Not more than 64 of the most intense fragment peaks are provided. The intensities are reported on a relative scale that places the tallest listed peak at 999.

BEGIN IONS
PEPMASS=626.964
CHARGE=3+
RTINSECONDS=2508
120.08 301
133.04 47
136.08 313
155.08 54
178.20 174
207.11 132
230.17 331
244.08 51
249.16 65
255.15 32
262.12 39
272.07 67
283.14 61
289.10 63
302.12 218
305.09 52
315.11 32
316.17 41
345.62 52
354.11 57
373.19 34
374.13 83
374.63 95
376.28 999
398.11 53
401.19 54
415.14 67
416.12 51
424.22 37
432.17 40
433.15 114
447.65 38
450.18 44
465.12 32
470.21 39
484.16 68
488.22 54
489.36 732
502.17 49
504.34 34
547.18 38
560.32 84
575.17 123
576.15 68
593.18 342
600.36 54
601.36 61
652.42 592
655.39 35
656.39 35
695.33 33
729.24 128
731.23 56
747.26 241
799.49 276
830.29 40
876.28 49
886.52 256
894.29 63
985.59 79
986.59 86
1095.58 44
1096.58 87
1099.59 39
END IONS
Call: QC(cam)SGC(cam)PGM(ox)VSFYIK(tmt)
Confidence: 99%
Alternative assignments: nothing close
Calculated monoisotopic mass: 1877.8677 Da; Matched intensity: 76%; Bond coverage: 10 of 13; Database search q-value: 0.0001; From protein: Cystathionine gamma-lyase (Cth, Q8VCN5); Residues: 305-318; Order taken from the database: Q1-C2, S3-G4, P6-G7
Peak labels:
immonium F 120.08
immonium C(cam) 133.04
immonium Y 136.08
PG internal 155.08
cleaved tag 230.17
b2-NH3 272.07
b2 289.10
PGM(ox) internal 302.12
C(cam)SG internal 305.09
GC(cam)P internal 315.11
y1 376.28
PGM(ox)V internal 401.19
b4-H2O 415.14
b4-NH3 416.12
FYI internal 424.22
b4 433.15
C(cam)SGC(cam) internal 465.12
PGM(ox)VS internal 488.22
y2 489.36
b5-H2O 575.17
b5-NH3 576.15
b5 593.18
y3 652.42
b7-H2O 729.24
b7 747.26
y4 799.49
b8-CH4SO 830.29
b8-H2O 876.28
y5 886.52
b8 894.29
y6 985.59
y6 M+1 986.59

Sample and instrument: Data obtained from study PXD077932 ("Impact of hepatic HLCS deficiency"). The sample under study is from Mus musculus. The sample: run type: fraction series; material: liver; genotype: Hlcs floxed; time: 24 h fasted; tmt mix: eGFP-injected control and iCre-injected Hlcs liver knockout; fraction: 2. The proteins had been digested by trypsin. Fragmentation by HCD; spectra measured on Orbitrap Fusion Lumos.